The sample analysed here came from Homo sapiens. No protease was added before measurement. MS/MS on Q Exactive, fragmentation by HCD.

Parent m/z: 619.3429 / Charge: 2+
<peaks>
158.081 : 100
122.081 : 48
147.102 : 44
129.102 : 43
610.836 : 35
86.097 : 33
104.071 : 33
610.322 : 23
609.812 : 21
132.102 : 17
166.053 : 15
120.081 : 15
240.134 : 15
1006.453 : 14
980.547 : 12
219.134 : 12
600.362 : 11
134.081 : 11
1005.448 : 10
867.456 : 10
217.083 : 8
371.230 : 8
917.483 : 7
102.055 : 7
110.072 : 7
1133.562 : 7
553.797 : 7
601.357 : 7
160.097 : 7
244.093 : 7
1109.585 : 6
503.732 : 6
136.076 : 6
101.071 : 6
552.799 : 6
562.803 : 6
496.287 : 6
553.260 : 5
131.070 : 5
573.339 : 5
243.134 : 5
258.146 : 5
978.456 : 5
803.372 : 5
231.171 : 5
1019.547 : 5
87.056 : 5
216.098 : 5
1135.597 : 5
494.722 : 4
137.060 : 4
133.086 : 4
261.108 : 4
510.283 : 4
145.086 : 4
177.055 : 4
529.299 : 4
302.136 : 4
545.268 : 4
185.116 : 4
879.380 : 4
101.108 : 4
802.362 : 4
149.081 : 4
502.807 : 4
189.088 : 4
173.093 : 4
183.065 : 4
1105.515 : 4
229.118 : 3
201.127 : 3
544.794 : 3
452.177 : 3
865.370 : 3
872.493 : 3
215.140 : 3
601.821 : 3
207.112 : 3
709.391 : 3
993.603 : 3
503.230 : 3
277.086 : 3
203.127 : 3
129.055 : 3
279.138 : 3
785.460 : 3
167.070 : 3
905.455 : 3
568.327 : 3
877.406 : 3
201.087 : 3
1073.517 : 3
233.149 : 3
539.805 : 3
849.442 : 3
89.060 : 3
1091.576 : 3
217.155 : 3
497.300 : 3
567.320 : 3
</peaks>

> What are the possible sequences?
#1 KEIGTKQSFSL - firm

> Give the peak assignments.
p-NH3++	610.84
immonium L/I	86.10
y1	132.10
immonium F	120.08
b2-H2O	240.13
y9	980.55
y2	219.13
y8	867.46
b3	371.23
immonium E	102.06
b10++	553.80
y10	1109.59
immonium Q	101.07
b2	258.15
b9	1019.55
b9++	510.28
b5	529.30
a1	101.11
y2-H2O	201.13
b10-H2O++	544.79
b8	872.49
y6	709.39
b7	785.46
y8-H2O	849.44
y10-H2O	1091.58

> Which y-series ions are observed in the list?
y1, y2, y6, y8, y9 and y10.

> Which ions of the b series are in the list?
b2, b3, b5, b7, b8, b9 and b10.